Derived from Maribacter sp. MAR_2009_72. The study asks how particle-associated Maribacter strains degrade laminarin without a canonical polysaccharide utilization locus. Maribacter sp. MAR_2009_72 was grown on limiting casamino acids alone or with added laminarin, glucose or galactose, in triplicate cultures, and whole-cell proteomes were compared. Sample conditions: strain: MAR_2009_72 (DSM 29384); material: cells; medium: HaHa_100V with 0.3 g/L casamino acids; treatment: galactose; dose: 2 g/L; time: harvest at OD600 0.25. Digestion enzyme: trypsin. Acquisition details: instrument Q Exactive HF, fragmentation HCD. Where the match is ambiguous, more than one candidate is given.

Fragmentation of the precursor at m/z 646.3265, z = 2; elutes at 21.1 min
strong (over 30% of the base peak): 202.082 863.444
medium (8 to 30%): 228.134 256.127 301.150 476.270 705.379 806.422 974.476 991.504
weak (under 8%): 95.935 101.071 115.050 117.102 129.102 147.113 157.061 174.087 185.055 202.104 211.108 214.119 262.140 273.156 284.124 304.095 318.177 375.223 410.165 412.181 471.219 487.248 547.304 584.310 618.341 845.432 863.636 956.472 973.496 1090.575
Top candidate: SNVQGTSAATLDK
Estimated confidence: secure, 99%
Modifications: none
Precursor mass error: -2.4 ppm
Bonds covered: 11 of 12
Observed mass: 1290.638 Da
Peak assignments: 101.071 Q immonium | 129.102 y1-H2O | 147.113 y1 | 174.087 a2 | 185.055 b2-NH3 | 202.082 b2 | 214.119 int. NV | 228.134 int. VQ | 262.140 y2 | 273.156 a3 | 284.124 b3-NH3 | 301.150 b3 | 375.223 y3 | 412.181 b4-NH3 | 476.270 y4 | 487.248 y10-H2O 2+ | 547.304 y5 | 618.341 y6 | 705.379 y7 | 806.422 y8 | 845.432 y9-H2O | 863.444 y9 | 973.496 y10-H2O | 974.476 y10-NH3 | 991.504 y10 | 1090.575 y11